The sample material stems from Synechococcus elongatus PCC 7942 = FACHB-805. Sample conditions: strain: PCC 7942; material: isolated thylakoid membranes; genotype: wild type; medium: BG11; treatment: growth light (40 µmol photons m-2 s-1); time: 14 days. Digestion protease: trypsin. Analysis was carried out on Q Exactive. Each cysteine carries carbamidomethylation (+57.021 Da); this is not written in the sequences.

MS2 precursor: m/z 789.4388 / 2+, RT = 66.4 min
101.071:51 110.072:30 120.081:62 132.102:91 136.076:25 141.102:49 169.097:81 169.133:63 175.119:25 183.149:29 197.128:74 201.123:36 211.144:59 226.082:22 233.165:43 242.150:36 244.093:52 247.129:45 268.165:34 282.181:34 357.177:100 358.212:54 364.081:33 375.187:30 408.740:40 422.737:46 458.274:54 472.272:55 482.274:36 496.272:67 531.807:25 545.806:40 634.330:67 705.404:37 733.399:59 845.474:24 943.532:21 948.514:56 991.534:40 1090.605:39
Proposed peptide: VPALNTHPLFIQDL, probability 0.99
Monoisotopic mass: 1576.8613 Da; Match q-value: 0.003; Observed mass: 1576.863 Da; Termini: one end was not made by the enzyme; Residues whose order the peaks leave open: V1-P2, L4-H7, P8-L9
Fragment annotation:
ion	m/z
Imm-Q	101.071
Imm-H	110.072
Imm-F	120.081
y1	132.102
int. PA-CO	141.102
int. PA	169.097
a2	169.133
int. PL-CO	183.149
b2	197.128
int. PL	211.144
int. IQ	242.150
int. QD	244.093
y2	247.129
b3	268.165
int. PAL	282.181
y3-H2O	357.177
int. PLF	358.212
y3	375.187
b9^2	472.272
b10^2	545.806
int. PALNTH	634.330
a7	705.404
b7	733.399
y7	845.474
b9	943.532
b10	1090.605